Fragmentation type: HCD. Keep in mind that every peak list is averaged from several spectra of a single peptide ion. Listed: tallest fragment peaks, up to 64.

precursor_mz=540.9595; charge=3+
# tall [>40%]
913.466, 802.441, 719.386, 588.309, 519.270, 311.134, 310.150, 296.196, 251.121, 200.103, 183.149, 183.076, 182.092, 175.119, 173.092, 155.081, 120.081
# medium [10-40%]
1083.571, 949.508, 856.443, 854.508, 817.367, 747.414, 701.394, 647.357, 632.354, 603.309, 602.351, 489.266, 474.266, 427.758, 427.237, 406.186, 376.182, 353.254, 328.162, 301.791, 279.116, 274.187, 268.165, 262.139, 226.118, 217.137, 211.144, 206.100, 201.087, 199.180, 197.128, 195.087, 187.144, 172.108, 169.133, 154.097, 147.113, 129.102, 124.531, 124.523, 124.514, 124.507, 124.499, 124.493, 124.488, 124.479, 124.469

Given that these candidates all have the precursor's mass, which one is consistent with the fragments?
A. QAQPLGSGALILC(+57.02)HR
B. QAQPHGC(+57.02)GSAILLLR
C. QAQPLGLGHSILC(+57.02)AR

C, QAQPLGLGHSILC(+57.02)AR.

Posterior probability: 99%
Peak annotations: a2 (172.108), y1 (175.119), b2-18 (182.092), b2-17 (183.076), b2 (200.103), PLG internal (268.165), b3-18 (310.150), b3-17 (311.134), b3 (328.162), y3 (406.186), y4 (519.270), y5 (632.354), y12^2 (647.357), y6 (719.386), b8-18 (747.414), y7 (856.443), y8 (913.466), y10 (1083.571)